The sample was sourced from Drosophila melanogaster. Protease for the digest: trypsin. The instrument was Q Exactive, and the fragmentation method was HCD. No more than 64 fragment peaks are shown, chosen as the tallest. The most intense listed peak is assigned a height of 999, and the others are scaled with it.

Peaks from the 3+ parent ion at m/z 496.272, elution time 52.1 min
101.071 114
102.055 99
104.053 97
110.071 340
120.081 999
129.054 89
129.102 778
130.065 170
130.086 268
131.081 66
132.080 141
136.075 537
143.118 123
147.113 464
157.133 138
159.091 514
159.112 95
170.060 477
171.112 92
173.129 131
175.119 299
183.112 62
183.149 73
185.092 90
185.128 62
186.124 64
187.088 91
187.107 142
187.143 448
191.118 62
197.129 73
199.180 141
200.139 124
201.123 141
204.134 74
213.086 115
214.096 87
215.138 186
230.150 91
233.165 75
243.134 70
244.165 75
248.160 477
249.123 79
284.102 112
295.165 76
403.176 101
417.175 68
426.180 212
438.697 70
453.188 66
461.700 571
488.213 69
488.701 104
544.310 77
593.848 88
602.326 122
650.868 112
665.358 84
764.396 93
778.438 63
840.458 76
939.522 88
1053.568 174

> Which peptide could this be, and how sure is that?
WNVSRPSLLADTK, firm, 99%

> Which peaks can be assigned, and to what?
ion	m/z
y1	147.113
y2	248.160
y10^2	544.310
y11^2	593.848
y12^2	650.868
b9	1053.568
y1-H2O	129.102
y1-NH3	130.086
y2-H2O	230.150
b2-NH3	284.102
W immonium	159.091

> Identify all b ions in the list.
b9.